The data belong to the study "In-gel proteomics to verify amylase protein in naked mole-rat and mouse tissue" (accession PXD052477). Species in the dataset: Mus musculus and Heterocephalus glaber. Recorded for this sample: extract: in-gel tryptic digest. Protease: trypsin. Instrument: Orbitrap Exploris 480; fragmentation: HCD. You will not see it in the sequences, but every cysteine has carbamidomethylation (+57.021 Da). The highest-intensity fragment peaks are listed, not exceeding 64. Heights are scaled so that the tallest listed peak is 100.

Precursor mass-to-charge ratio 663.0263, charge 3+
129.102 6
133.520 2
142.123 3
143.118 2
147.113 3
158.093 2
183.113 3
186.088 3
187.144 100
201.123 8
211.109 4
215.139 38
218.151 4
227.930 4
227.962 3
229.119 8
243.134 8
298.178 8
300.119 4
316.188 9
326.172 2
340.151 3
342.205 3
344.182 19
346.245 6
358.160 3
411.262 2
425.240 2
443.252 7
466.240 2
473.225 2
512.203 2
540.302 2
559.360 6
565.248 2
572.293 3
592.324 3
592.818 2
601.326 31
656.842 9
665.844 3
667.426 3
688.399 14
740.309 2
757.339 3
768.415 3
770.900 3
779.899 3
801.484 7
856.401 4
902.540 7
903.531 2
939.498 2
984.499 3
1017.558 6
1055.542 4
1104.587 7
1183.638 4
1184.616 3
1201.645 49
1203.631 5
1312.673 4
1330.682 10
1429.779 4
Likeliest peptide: TITLEVEPSDTIENVKAK
Est. probability: 0.99
Modified residues: none
Elemental formula: C86H147N21O32
Precursor error: +2.5 ppm
Share of listed intensity explained: 87%
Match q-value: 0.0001
Stretches of unproven order: T1-I2, E5-V6, N14-V15
Labelled peaks: 187.144 a2; 1201.645 y11; 215.139 b2; 601.326 y11(2+); 344.182 TLE internal; 688.399 y6; 1330.682 y12; 316.188 b3; 656.842 y12-H2O(2+); 229.119 EV internal; 243.134 LE internal; 201.123 y2-NH3; 298.178 b3-H2O; 443.252 y8-NH3(2+); 902.540 y8; 1104.587 y10; 801.484 y7; 559.360 y5; 129.102 y1-H2O; 346.245 y3; 1017.558 y9; 218.151 y2; 1183.638 y11-H2O; 300.119 PSD internal; 1312.673 y12-H2O; 211.109 EV-H2O internal; 358.160 EVE internal; 779.899 y14(2+); 1184.616 y11-NH3; 592.324 y11-H2O(2+); 768.415 b7-H2O; 147.113 y1; 665.844 y12(2+); 770.900 y14-H2O(2+); 342.205 LEV internal; 340.151 EVE-H2O internal; 540.302 b5-H2O; 326.172 VEP internal; 592.818 y11-NH3(2+); 411.262 b4-H2O